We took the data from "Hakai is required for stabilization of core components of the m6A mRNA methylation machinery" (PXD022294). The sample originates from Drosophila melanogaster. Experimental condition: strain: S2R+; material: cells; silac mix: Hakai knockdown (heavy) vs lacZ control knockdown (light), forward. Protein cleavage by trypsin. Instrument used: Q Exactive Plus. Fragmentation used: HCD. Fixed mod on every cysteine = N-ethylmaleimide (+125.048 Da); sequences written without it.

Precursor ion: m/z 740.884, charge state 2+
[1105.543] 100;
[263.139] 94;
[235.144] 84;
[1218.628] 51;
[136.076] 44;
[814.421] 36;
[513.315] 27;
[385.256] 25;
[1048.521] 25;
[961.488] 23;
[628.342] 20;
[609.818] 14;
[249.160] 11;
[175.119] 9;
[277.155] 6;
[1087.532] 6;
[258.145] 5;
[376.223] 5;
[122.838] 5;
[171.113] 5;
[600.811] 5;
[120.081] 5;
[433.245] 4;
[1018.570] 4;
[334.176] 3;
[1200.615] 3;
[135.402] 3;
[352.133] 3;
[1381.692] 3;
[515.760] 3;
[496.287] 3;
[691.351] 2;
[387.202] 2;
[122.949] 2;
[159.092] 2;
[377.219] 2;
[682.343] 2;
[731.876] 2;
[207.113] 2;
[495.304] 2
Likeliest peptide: VYIGSFWDQPLR [confident, 99%]
Molecular formula: C71H101N17O18 | Calculated mass: 1479.7510 Da | Intensity explained: 96% | Backbone bonds with an ion: 10 of 11 | Source protein: AT21416p (Past1, Q8T8W3) | Protein positions: 255-266 | Protein's organism: Drosophila melanogaster | Precursor neutral mass: 1479.753 Da | Stretches of unproven order: P10-L11
Ions assigned: y1 = 175.119, y3 = 385.256, y4 = 513.315, y5 = 628.342, y6 = 814.421, y7 = 961.488, y8 = 1048.521, y9 = 1105.543, y10 = 1218.628, y10²⁺ = 609.818, y11 = 1381.692, y11²⁺ = 691.351, b2 = 263.139, b3 = 376.223, b4 = 433.245, y4-H2O = 495.304, y4-NH3 = 496.287, y8-H2O²⁺ = 515.760, y9-H2O = 1087.532, y10-H2O = 1200.615, y10-H2O²⁺ = 600.811, y11-H2O²⁺ = 682.343, a2 = 235.144, precursor-H2O²⁺ = 731.876, IG internal = 171.113, YI-CO internal = 249.160, IGS internal = 258.145, YI internal = 277.155, YIG internal = 334.176, immonium F = 120.081, immonium Y = 136.076, immonium W = 159.092